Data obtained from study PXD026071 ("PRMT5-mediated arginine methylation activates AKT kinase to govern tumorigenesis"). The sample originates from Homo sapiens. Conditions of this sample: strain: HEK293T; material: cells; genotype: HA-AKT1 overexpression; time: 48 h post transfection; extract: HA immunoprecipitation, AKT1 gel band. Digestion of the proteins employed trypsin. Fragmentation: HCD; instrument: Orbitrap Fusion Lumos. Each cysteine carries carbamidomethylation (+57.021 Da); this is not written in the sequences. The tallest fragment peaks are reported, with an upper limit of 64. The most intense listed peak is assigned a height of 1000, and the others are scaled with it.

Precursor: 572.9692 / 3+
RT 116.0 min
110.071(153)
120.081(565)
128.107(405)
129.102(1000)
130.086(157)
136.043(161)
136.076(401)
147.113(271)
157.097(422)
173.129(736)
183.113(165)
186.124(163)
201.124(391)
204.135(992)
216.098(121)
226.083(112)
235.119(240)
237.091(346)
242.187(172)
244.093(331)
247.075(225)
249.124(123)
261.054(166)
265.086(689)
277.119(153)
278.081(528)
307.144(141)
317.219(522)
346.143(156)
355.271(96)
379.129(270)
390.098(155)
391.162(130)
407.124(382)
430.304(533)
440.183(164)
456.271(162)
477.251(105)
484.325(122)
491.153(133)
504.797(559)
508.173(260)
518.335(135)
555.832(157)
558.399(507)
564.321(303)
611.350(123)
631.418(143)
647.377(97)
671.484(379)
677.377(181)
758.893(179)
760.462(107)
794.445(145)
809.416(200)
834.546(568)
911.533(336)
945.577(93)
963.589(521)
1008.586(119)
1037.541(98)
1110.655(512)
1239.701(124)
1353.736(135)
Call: VTM[+31.9898]NEFEYLKLLGK
Confidence in the match: high, 90%
Intensity explained: 77% | Cleavages seen: 13 of 13 | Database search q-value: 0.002 | Protein's organism: Homo sapiens | Measured neutral mass: 1715.886 Da | Order taken from the database: none
Peak identities: immonium F (120.081), y1-H2O (129.102), y1-NH3 (130.086), immonium Y (136.076), y1 (147.113), a2 (173.129), b2-H2O (183.113), y2-H2O (186.124), b2 (201.124), y2 (204.135), NE-CO internal (216.098), NE-H2O internal (226.083), TM[+31.9898]-CO internal (237.091), LK internal (242.187), NE internal (244.093), TM[+31.9898]-H2O internal (247.075), EF-CO internal (249.124), TM[+31.9898] internal (265.086), EF internal (277.119), M[+31.9898]N internal (278.081), y3 (317.219), b3-H2O (346.143), LKL internal (355.271), TM[+31.9898]N internal (379.129), NEF internal (391.162), M[+31.9898]NE internal (407.124), y4 (430.304), FEY internal (440.183), TM[+31.9898]NE internal (508.173), YLKL internal (518.335), y9++ (555.832), y5 (558.399), y10-H2O++ (611.350), y6 (671.484), y11++ (677.377), y12++ (758.893), y13++ (809.416), y7 (834.546), y8-H2O (945.577), y8 (963.589), y9 (1110.655), y10 (1239.701), y11 (1353.736)